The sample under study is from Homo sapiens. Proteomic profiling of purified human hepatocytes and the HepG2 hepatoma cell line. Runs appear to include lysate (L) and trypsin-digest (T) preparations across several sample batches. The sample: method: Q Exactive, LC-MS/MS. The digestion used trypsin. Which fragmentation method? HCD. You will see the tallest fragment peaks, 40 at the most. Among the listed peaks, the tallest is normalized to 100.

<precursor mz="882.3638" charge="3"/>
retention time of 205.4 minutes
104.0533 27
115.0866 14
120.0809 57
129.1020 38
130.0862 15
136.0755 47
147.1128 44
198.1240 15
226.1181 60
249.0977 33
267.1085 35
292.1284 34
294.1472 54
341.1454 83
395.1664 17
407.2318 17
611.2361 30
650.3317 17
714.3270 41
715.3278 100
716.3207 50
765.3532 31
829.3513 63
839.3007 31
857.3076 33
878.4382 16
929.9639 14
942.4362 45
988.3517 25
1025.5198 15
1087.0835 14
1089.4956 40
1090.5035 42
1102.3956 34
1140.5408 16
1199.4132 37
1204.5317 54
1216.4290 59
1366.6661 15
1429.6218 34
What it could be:
* EHQESMDMNNPQDFIDC[Carbamidomethyl]FLM[Oxidation]K 99%
Chemical formula: C110H165N29O39S4 | Theoretical neutral mass: 2644.0702 Da | Error: -0.2 ppm | Explained intensity: 89% | Bond coverage: 15 of 20 | Protein: Cytochrome P450 2C9 (CYP2C9, P11712) | Location: 250-270
Ion assignments:
y1 +K	147.11
y2 +M[Oxidation]	294.15
y3 +L	407.23
y5 +C[Carbamidomethyl]F	714.33
y6 +D	829.35
y7 +I	942.44
y8 +F	1089.50
y9 +D	1204.53
y11 +PQ	1429.62
y11^2	715.33
b2 +EH	267.11
b3 +Q	395.17
b5 +ES	611.24
b7 +MD	857.31
b8 +M	988.35
b9 +N	1102.40
b10 +N	1216.43
y1-H2O	129.10
y1-NH3	130.09
y5-CH4SO	650.33
y6-CH4SO	765.35
y7-CH4SO	878.44
y9-CH4SO	1140.54
b2-H2O	249.10
b7-H2O	839.30
b10-NH3	1199.41
int(PQ-CO)	198.12
int(PQ)	226.12
int(PQD)	341.15
int(PQDFID)	716.32
Imm-M	104.05
Imm-F	120.08
y8 13C	1090.50